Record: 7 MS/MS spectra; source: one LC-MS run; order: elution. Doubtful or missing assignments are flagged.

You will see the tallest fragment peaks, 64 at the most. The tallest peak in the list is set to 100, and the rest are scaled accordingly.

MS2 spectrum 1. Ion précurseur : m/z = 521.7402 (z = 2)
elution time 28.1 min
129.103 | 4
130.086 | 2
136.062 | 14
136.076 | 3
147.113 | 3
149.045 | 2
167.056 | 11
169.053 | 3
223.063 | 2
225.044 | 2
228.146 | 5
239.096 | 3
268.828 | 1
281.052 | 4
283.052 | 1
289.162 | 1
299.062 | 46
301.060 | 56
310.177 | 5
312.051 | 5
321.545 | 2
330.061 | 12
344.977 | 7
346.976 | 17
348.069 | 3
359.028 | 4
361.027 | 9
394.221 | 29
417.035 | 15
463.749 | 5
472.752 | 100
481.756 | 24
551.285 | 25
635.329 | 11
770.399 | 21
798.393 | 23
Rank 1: RAPS[Phospho]PGSYK [98%]
Explained peaks: 472.752 precursor-H3PO4 2+, 394.221 b4-H3PO4, 551.285 y5, 798.393 b8-H3PO4, 635.329 b7-H3PO4, 228.146 b2, 310.177 y2, 129.103 y1-H2O, 147.113 y1, 136.076 immonium Y, 130.086 y1-NH3

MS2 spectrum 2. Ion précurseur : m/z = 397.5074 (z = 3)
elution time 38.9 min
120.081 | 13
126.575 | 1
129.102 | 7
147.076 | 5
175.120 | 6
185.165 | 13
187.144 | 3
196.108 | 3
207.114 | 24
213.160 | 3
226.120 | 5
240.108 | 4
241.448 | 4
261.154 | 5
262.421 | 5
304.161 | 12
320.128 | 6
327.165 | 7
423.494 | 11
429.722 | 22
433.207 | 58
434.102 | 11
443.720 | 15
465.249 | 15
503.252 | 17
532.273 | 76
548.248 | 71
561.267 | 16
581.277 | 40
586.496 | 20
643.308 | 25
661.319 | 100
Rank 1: SFS[Phospho]KEVEER [98%]
Explained peaks: 661.319 y5, 532.273 y4, 433.207 y3, 643.308 y5-H2O, 207.114 a2, 429.722 y7-H3PO4 2+, 503.252 y8-H3PO4 2+, 561.267 b5-H3PO4, 120.081 immonium F, 304.161 y2, 175.120 y1

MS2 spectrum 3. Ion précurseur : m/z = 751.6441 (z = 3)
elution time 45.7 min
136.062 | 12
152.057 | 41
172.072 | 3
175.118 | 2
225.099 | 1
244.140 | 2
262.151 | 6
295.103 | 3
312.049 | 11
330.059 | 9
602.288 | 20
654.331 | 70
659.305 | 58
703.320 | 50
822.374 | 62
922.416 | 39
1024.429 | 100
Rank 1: GNAS[Phospho]PGAAAHDSISDYGPQDSR [90%]
Explained peaks: 1024.429 y9, 822.374 y7, 659.305 y6, 922.416 y18 2+, 602.288 y5, 262.151 y2, 172.072 b2, 244.140 y2-H2O, 175.118 y1, 225.099 b3-H2O

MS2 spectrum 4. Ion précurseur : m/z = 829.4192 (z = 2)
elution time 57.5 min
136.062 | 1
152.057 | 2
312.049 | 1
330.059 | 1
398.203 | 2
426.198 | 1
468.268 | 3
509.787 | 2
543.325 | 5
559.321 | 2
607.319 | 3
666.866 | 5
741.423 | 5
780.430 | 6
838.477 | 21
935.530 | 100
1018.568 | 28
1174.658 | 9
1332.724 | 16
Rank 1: VQGTGVT[Phospho]PPPTPLGTR [99%]
Explained peaks: 935.530 y9, 1018.568 y10-H3PO4, 838.477 y8, 1332.724 y14-H3PO4, 1174.658 y12-H3PO4, 780.430 precursor-H3PO4 2+, 741.423 y7, 543.325 y5, 666.866 y14-H3PO4 2+, 468.268 y9 2+, 509.787 y10-H3PO4 2+, 559.321 y11-H3PO4 2+, 426.198 b5-NH3

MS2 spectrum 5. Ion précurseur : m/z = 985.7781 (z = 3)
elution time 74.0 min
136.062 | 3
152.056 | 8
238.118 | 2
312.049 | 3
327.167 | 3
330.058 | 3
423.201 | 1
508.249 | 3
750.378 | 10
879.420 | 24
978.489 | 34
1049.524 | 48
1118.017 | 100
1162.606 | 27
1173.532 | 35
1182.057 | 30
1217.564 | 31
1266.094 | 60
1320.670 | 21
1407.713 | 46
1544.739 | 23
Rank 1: ISGS[Phospho]PAQSSC[Carbamidomethyl]QVEHSSALAVEELGFER [55%] or IS[Phospho]GSPAQSSC[Carbamidomethyl]QVEHSSALAVEELGFER [30%]
Explained peaks for the first candidate: 1118.017 y20 2+, 1266.094 y23 2+, 1049.524 y9, 1407.713 y13, 1173.532 y21-NH3 2+, 978.489 y8, 1217.564 y22 2+, 1182.057 y21 2+, 1162.606 y10, 879.420 y7, 1320.670 y12, 750.378 y6, 327.167 b4-H3PO4, 508.249 y4

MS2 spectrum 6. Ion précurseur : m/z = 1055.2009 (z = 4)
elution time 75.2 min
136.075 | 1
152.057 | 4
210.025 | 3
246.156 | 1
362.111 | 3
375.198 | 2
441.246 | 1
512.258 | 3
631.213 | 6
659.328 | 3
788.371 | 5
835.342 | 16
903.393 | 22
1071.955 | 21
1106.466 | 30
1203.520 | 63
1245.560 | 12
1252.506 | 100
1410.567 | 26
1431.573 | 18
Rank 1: AQAGLTATDENEDDLGLPPS[Phospho]PGDSSYYQDQVDEFHEAR [85%]
Explained peaks: 1252.506 y21 2+, 1203.520 y21-H3PO4 2+, 1106.466 y19-H3PO4 2+, 903.393 y7, 1071.955 y18 2+, 1431.573 b14, 835.342 y21 3+, 1245.560 y10, 631.213 int(PPS[Phospho]PGD), 788.371 y6, 659.328 y5, 362.111 int(PPS[Phospho]), 512.258 y4, 375.198 y3, 136.075 immonium Y, 246.156 y2, 441.246 b5

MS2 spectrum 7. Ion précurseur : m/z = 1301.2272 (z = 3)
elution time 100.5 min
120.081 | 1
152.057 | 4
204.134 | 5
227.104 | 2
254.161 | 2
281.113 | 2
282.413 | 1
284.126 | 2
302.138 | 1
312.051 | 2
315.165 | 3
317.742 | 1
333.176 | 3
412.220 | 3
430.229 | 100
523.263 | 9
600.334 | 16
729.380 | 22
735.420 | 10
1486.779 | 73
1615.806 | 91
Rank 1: RPPGDVLETFNFLENADDS[Phospho]DEEENDMIEGIPEGK [75%] or RPPGDVLET[Phospho]FNFLENADDSDEEENDMIEGIPEGK [15%]
Explained peaks for the first candidate: 430.229 y4, 1615.806 b14, 1486.779 b13, 729.380 y7, 600.334 y6, 735.420 b7, 523.263 b5, 204.134 y2, 412.220 y4-H2O, 333.176 y3, 315.165 y3-H2O, 254.161 b2, 284.126 int(PEG), 227.104 int(PE), 120.081 immonium F

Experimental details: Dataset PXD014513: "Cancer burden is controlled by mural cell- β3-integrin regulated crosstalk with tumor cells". Source species: Mus musculus. Lysis in 8 M urea, dilution to 2 M with HEPES, trypsin digestion, Oasis-HLB desalting, TiO2 phosphopeptide enrichment; LC-MS/MS on Q Exactive Plus. Cleavage enzyme: trypsin. For these measurements the instrument was Q Exactive Plus.